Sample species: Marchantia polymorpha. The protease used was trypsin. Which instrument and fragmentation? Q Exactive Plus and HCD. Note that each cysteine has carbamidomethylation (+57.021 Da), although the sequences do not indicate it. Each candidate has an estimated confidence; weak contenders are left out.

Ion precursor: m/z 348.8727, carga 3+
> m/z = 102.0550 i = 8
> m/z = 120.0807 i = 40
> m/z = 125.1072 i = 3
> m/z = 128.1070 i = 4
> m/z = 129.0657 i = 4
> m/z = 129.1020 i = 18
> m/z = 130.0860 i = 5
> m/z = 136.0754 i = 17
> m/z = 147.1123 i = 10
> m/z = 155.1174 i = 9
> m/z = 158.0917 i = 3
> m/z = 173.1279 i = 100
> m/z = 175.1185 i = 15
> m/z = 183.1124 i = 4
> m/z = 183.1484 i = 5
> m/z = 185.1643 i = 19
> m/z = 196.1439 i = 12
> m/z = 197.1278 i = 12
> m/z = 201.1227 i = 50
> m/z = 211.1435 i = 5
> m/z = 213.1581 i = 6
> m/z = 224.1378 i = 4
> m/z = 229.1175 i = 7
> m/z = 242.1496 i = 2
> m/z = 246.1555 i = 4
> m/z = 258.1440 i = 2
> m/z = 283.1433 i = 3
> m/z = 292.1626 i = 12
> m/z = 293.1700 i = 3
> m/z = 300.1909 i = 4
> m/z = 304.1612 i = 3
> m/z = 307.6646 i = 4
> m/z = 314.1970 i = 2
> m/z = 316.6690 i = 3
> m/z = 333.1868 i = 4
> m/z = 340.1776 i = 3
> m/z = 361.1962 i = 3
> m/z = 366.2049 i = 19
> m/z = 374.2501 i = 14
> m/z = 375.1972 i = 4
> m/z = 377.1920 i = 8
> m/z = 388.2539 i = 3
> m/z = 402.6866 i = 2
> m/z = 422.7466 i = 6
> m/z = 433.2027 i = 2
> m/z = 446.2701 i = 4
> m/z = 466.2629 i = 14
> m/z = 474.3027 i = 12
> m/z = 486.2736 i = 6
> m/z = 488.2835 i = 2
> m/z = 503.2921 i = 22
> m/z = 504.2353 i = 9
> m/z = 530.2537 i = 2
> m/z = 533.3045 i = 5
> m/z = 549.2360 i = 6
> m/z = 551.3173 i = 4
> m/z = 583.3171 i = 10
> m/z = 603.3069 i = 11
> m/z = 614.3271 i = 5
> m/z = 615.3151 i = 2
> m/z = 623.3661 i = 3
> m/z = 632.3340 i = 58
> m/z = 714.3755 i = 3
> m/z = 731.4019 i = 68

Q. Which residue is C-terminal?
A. Residue: lysine (K).

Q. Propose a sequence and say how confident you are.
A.
- LSIVEEARK 99%

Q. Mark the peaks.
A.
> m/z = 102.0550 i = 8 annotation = E immonium
> m/z = 120.0807 i = 40 annotation = unknown
> m/z = 125.1072 i = 3 annotation = unknown
> m/z = 128.1070 i = 4 annotation = unknown
> m/z = 129.0657 i = 4 annotation = unknown
> m/z = 129.1020 i = 18 annotation = y1-H2O+
> m/z = 130.0860 i = 5 annotation = y1-NH3+
> m/z = 136.0754 i = 17 annotation = unknown
> m/z = 147.1123 i = 10 annotation = y1+
> m/z = 155.1174 i = 9 annotation = unknown
> m/z = 158.0917 i = 3 annotation = unknown
> m/z = 173.1279 i = 100 annotation = a2+
> m/z = 175.1185 i = 15 annotation = unknown
> m/z = 183.1124 i = 4 annotation = b2-H2O+
> m/z = 183.1484 i = 5 annotation = unknown
> m/z = 185.1643 i = 19 annotation = internal IV-CO
> m/z = 196.1439 i = 12 annotation = unknown
> m/z = 197.1278 i = 12 annotation = unknown
> m/z = 201.1227 i = 50 annotation = b2+
> m/z = 211.1435 i = 5 annotation = unknown
> m/z = 213.1581 i = 6 annotation = internal IV
> m/z = 224.1378 i = 4 annotation = unknown
> m/z = 229.1175 i = 7 annotation = internal VE
> m/z = 242.1496 i = 2 annotation = unknown
> m/z = 246.1555 i = 4 annotation = unknown
> m/z = 258.1440 i = 2 annotation = unknown
> m/z = 283.1433 i = 3 annotation = unknown
> m/z = 292.1626 i = 12 annotation = unknown
> m/z = 293.1700 i = 3 annotation = unknown
> m/z = 300.1909 i = 4 annotation = internal SIV
> m/z = 304.1612 i = 3 annotation = unknown
> m/z = 307.6646 i = 4 annotation = y5-H2O++
> m/z = 314.1970 i = 2 annotation = unknown
> m/z = 316.6690 i = 3 annotation = y5++
> m/z = 333.1868 i = 4 annotation = unknown
> m/z = 340.1776 i = 3 annotation = unknown
> m/z = 361.1962 i = 3 annotation = unknown
> m/z = 366.2049 i = 19 annotation = y6++
> m/z = 374.2501 i = 14 annotation = y3+
> m/z = 375.1972 i = 4 annotation = unknown
> m/z = 377.1920 i = 8 annotation = unknown
> m/z = 388.2539 i = 3 annotation = unknown
> m/z = 402.6866 i = 2 annotation = unknown
> m/z = 422.7466 i = 6 annotation = y7++
> m/z = 433.2027 i = 2 annotation = unknown
> m/z = 446.2701 i = 4 annotation = unknown
> m/z = 466.2629 i = 14 annotation = y8++
> m/z = 474.3027 i = 12 annotation = unknown
> m/z = 486.2736 i = 6 annotation = unknown
> m/z = 488.2835 i = 2 annotation = unknown
> m/z = 503.2921 i = 22 annotation = y4+
> m/z = 504.2353 i = 9 annotation = unknown
> m/z = 530.2537 i = 2 annotation = unknown
> m/z = 533.3045 i = 5 annotation = unknown
> m/z = 549.2360 i = 6 annotation = unknown
> m/z = 551.3173 i = 4 annotation = unknown
> m/z = 583.3171 i = 10 annotation = unknown
> m/z = 603.3069 i = 11 annotation = unknown
> m/z = 614.3271 i = 5 annotation = y5-H2O+
> m/z = 615.3151 i = 2 annotation = unknown
> m/z = 623.3661 i = 3 annotation = unknown
> m/z = 632.3340 i = 58 annotation = y5+
> m/z = 714.3755 i = 3 annotation = y6-NH3+
> m/z = 731.4019 i = 68 annotation = y6+

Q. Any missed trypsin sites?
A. Missed cleavage count: 1; located after R8.